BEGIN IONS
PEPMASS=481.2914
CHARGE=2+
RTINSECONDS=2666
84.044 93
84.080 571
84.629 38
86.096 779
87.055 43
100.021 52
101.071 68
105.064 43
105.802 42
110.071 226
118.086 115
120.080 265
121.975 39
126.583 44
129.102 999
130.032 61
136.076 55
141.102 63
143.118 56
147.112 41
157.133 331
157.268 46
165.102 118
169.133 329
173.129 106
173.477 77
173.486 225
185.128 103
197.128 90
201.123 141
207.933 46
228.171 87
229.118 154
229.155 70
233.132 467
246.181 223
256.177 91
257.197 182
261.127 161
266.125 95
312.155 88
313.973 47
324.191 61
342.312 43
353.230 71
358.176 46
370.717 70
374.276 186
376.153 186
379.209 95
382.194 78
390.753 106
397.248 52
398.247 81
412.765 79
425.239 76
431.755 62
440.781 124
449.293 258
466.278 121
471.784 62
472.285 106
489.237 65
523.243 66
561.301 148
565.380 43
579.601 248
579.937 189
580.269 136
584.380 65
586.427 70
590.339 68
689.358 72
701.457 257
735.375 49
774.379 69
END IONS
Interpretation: M(+15.99)LDLVKKV
Confidence: secure
Other candidates: none found
PTMs: oxidation on M1; Elemental formula: C43H80N10O12S; Bonds covered: 6 of 7; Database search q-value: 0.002; Organism: Homo sapiens; Precursor neutral mass: 960.568 Da; Order not fixed by the main ion series: M1-L2
Fragment assignments:
- immonium K-17, 84.080
- immonium L/I, 86.096
- y1, 118.086
- b2-64, 197.128
- y2-18, 228.171
- y2-17, 229.155
- a2, 233.132
- y2, 246.181
- b2, 261.127
- b3-64, 312.155
- y3, 374.276
- b3, 376.153
- b4-64, 425.239
- p-64^2, 449.293
- p-18^2, 472.285
- b4, 489.237
- y5, 586.427
- y6, 701.457

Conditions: The origin of the sample is Homo sapiens. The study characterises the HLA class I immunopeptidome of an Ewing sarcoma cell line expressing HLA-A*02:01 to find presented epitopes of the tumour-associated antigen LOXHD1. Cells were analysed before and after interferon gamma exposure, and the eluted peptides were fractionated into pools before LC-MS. Sample conditions: run type: fraction series; strain: SK-N-MC expressing HLA-A*02:01; material: cells; health: Ewing sarcoma; treatment: interferon gamma; dose: 100 IU/mL; time: 24 h; extract: HLA class I peptides (bb7.2 immunoprecipitation); fraction: 3. Enzyme field: none; sample not digested. The instrument in this experiment was Orbitrap Fusion; ions were fragmented by HCD.